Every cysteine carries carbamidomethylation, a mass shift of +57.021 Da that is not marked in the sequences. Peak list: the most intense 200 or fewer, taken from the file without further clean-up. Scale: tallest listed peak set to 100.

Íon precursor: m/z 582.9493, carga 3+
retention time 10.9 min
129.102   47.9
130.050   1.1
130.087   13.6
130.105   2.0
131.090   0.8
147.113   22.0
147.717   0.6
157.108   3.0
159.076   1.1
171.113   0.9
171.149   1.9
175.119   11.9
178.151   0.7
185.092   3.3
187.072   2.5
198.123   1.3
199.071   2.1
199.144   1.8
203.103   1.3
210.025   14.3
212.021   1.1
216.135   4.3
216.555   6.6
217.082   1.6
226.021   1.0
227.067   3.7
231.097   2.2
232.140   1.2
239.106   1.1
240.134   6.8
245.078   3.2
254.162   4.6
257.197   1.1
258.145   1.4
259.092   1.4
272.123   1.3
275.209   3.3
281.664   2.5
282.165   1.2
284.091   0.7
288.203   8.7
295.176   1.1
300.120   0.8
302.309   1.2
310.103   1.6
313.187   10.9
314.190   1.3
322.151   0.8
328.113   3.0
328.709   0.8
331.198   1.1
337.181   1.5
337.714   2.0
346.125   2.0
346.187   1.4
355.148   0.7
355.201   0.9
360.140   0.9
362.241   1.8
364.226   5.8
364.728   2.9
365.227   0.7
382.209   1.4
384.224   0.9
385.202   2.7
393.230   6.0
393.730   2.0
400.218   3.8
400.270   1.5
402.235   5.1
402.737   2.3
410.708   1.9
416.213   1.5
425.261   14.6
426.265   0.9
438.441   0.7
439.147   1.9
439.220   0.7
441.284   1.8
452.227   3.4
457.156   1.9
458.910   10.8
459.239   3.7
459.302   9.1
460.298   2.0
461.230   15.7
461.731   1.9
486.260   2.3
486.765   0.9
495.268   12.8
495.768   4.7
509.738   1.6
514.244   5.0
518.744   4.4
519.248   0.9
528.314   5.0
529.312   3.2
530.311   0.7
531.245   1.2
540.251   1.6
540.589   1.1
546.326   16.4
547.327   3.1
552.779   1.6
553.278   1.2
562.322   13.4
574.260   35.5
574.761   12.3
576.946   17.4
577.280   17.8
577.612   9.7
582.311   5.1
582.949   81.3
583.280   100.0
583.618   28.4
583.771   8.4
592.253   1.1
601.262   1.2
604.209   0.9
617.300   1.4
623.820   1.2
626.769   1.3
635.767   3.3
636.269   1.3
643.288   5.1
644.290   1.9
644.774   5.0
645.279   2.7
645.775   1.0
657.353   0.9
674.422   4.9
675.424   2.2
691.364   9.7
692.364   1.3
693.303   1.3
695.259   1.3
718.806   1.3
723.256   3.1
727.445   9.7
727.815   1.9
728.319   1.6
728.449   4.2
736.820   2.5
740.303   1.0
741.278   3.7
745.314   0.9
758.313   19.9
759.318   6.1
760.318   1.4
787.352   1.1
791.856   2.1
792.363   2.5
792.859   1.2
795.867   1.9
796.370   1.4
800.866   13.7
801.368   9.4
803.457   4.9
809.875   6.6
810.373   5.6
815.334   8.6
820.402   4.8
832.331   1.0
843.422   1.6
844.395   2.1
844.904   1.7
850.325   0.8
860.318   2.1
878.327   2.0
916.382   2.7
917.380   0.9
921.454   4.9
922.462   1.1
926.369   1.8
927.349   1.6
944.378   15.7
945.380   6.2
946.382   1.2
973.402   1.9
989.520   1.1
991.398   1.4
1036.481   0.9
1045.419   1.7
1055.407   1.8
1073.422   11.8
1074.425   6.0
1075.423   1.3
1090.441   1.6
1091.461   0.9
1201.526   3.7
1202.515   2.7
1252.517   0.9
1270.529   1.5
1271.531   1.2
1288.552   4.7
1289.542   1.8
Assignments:
147.113  y1
275.209  y2
362.241  y3
546.326  y5
674.422  y6
337.714  y6²⁺
803.457  y7
402.235  y7²⁺
989.520  y9
495.268  y9²⁺
552.779  y10²⁺
617.300  y11²⁺
795.867  y14²⁺
254.162  b2
385.202  b3
514.244  b4
643.288  b5
322.151  b5²⁺
758.313  b6
815.334  b7
944.378  b8
1073.422  b9
1201.526  b10
601.262  b10²⁺
1288.552  b11
644.774  b11²⁺
693.303  b12²⁺
736.820  b13²⁺
800.866  b14²⁺
129.102  y1-H2O
130.087  y1-NH3
257.197  y2-H2O
441.284  y4-H2O
528.314  y5-H2O
328.709  y6-H2O²⁺
393.230  y7-H2O²⁺
486.260  y9-H2O²⁺
787.352  y14-NH3²⁺
740.303  b6-H2O
741.278  b6-NH3
926.369  b8-H2O
927.349  b8-NH3
1055.407  b9-H2O
592.253  b10-H2O²⁺
1270.529  b11-H2O
635.767  b11-H2O²⁺
727.815  b13-H2O²⁺
791.856  b14-H2O²⁺
792.363  b14-NH3²⁺
916.382  a8
1045.419  a9
576.946  parent-H2O³⁺
582.949  parent³⁺
159.076  internal-GE-CO
185.092  internal-SP
187.072  internal-GE
198.123  internal-KS-H2O
216.135  internal-KS
231.097  internal-EE-CO
240.134  internal-EK-H2O
258.145  internal-EK
259.092  internal-EE
272.123  internal-SPS
295.176  internal-KSP-H2O
313.187  internal-KSP
400.218  internal-KSPS
130.105  y1-H2O iso1
131.090  y1-NH3 iso1
314.190  internal-KSP iso1
393.730  y7-H2O²⁺ iso1
402.737  y7²⁺ iso1
486.765  y9-H2O²⁺ iso1
495.768  y9²⁺ iso1
547.327  y5 iso1
553.278  y10²⁺ iso1
577.280  parent-H2O³⁺ iso1
577.612  parent-H2O³⁺ iso2
583.280  parent³⁺ iso1
583.618  parent³⁺ iso2
636.269  b11-H2O²⁺ iso1
644.290  b5 iso1
645.279  b11²⁺ iso1
645.775  b11²⁺ iso2
675.424  y6 iso1
728.319  b13-H2O²⁺ iso1
759.318  b6 iso1
760.318  b6 iso2
792.859  b14-NH3²⁺ iso1
796.370  y14²⁺ iso1
801.368  b14²⁺ iso1
917.380  a8 iso1
945.380  b8 iso1
946.382  b8 iso2
1074.425  b9 iso1
1075.423  b9 iso2
1271.531  b11-H2O iso1
Interpretation: RPMEEDGEEKSPSKK
Certainty: near certain
Mods: none
Calculated mass: 1745.8254 Da
Error: +0.4 ppm
Intensity explained: 66%
Source protein: Interleukin enhancer-binding factor 3 (ILF3, Q12906)
Position in protein: 372-386
Organism: Homo sapiens
Measured neutral mass: 1745.826 Da
Residues the ladder does not order: none
Looks chimeric with: EDTEEHHLR (2+), giving y1 175.119, b2 245.078, y2 288.203, b3 346.125, y3 425.261, y4 562.322, b5 604.209, y5 691.364, y6 820.402, b7 878.327, y7 921.454, y8 1036.481

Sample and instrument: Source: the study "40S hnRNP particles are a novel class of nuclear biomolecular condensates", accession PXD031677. This one is from Homo sapiens. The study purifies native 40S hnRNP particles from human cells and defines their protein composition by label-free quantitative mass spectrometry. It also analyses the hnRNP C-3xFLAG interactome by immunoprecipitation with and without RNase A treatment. The digesting enzyme was trypsin.